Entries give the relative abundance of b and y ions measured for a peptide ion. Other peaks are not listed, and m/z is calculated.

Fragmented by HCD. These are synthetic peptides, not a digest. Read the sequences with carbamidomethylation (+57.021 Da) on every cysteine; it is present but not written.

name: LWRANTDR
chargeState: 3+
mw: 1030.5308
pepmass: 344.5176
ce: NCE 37
mzs: [175.119, 290.146, 366.691, 391.194, 459.731, 505.237, 576.274]
intensities: [1.00, 0.07, 0.19, 0.07, 0.54, 0.09, 0.55]
label: ["y1", "y2", "y6²⁺", "y3", "y7²⁺", "y4", "y5"]

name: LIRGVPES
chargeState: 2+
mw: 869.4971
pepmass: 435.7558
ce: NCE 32
mzs: [106.050, 227.175, 235.092, 270.187, 318.713, 332.145, 383.277, 440.298, 539.366, 636.419, 644.336, 757.420, 765.462]
intensities: [0.29, 0.01, 0.02, 0.04, 0.19, 0.18, 0.06, 0.16, 1.00, 0.02, 0.05, 0.03, 0.32]
label: ["y1", "b2", "y2", "b5²⁺", "b6²⁺", "y3", "b3", "b4", "b5", "b6", "y6", "y7", "b7"]

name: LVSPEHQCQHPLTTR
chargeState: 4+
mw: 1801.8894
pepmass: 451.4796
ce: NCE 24
mzs: [213.160, 294.179, 377.214, 426.544, 469.558, 501.909, 506.753, 530.920, 563.942, 570.783, 587.351, 639.312, 703.833, 752.360]
intensities: [0.07, 0.06, 0.01, 0.02, 0.02, 0.20, 0.01, 1.00, 0.13, 0.02, 0.08, 0.06, 0.02, 0.04]
label: ["b2", "y5²⁺", "y3", "y10³⁺", "y11³⁺", "y12³⁺", "y8²⁺", "y13³⁺", "y14³⁺", "y9²⁺", "y5", "y10²⁺", "y11²⁺", "y12²⁺"]

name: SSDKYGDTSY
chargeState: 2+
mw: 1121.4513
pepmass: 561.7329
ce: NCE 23
mzs: [175.071, 182.081, 269.113, 290.098, 370.161, 377.156, 418.193, 427.680, 471.196, 485.188, 518.217, 542.209, 581.257, 638.278, 705.273, 753.305, 833.368, 854.353, 941.385, 948.395, 1035.427]
intensities: [0.24, 1.00, 0.57, 0.03, 0.08, 0.01, 0.09, 0.07, 0.11, 0.02, 0.04, 0.05, 0.09, 0.05, 0.09, 0.13, 0.06, 0.31, 0.50, 0.27, 0.03]
label: ["b2", "y1", "y2", "b3", "y3", "b7²⁺", "b4", "b8²⁺", "b9²⁺", "y4", "y9²⁺", "y5", "b5", "b6", "y6", "b7", "y7", "b8", "b9", "y8", "y9"]

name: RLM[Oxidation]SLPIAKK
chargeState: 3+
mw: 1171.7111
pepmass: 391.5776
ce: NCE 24
mzs: [147.113, 209.118, 252.634, 270.192, 275.208, 278.694, 309.176, 346.245, 357.702, 417.228, 459.329, 504.260, 556.382, 617.344]
intensities: [0.02, 0.05, 0.08, 0.03, 0.03, 0.42, 0.03, 0.11, 0.01, 0.10, 0.09, 0.78, 1.00, 0.25]
label: ["y1", "b3²⁺", "b4²⁺", "b2", "y2", "y5²⁺", "b5²⁺", "y3", "b6²⁺", "b3", "y4", "b4", "y5", "b5"]

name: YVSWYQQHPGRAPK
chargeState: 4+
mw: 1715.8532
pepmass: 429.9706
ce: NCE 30
mzs: [147.113, 244.166, 263.139, 313.193, 315.203, 350.171, 381.722, 394.544, 445.751, 471.304, 509.781, 591.312, 625.378, 684.352, 727.868, 762.437, 890.495, 1018.554]
intensities: [0.10, 0.07, 0.10, 0.10, 0.02, 0.01, 0.07, 0.01, 0.05, 0.01, 0.11, 1.00, 0.63, 0.12, 0.11, 0.16, 0.07, 0.01]
label: ["y1", "y2", "b2", "y6²⁺", "y3", "b3", "y7²⁺", "y10³⁺", "y8²⁺", "y4", "y9²⁺", "y10²⁺", "y6", "y11²⁺", "y12²⁺", "y7", "y8", "y9"]

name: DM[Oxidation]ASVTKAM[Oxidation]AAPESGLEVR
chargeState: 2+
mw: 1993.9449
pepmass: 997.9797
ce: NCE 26
mzs: [175.119, 274.187, 334.107, 421.139, 621.255, 660.367, 687.856, 738.380, 787.914, 820.387, 831.430, 866.949, 886.463, 940.466, 957.500, 967.422, 1028.537, 1038.459, 1109.497, 1175.573, 1246.610, 1374.705]
intensities: [0.18, 0.27, 0.18, 0.09, 0.18, 0.18, 0.18, 0.27, 0.09, 0.18, 0.18, 0.09, 1.00, 0.73, 0.55, 0.09, 0.27, 0.09, 0.18, 0.18, 0.36, 0.18]
label: ["y1", "y2", "b3", "b4", "b6", "y6", "y13²⁺", "y14²⁺", "y15²⁺", "b8", "y16²⁺", "y17²⁺", "y8", "y18²⁺", "y9", "b9", "y10", "b10", "b11", "y11", "y12", "y13"]

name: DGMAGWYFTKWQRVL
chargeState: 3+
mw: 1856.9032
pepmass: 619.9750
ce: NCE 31
mzs: [132.102, 173.056, 231.170, 304.096, 375.133, 387.271, 415.256, 465.780, 515.330, 539.314, 620.846, 701.409, 713.885, 742.396, 777.914, 829.504, 843.435, 871.945, 1077.620, 1240.684]
intensities: [0.08, 0.09, 0.02, 0.32, 0.06, 0.09, 0.03, 0.05, 0.12, 0.12, 0.46, 0.28, 0.13, 0.72, 1.00, 0.14, 0.08, 0.01, 0.17, 0.06]
label: ["y1", "b2", "y2", "b3", "b4", "y3", "y6²⁺", "y7²⁺", "y4", "y8²⁺", "y9²⁺", "y5", "y10²⁺", "y11²⁺", "y12²⁺", "y6", "y13²⁺", "y14²⁺", "y8", "y9"]

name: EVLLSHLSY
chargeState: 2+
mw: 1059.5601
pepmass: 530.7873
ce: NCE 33
mzs: [182.081, 229.118, 269.113, 342.202, 360.190, 416.732, 519.256, 606.288, 719.372, 832.456]
intensities: [0.69, 0.68, 0.24, 0.11, 0.06, 0.08, 0.32, 1.00, 0.81, 0.74]
label: ["y1", "b2", "y2", "b3", "y6²⁺", "y7²⁺", "y4", "y5", "y6", "y7"]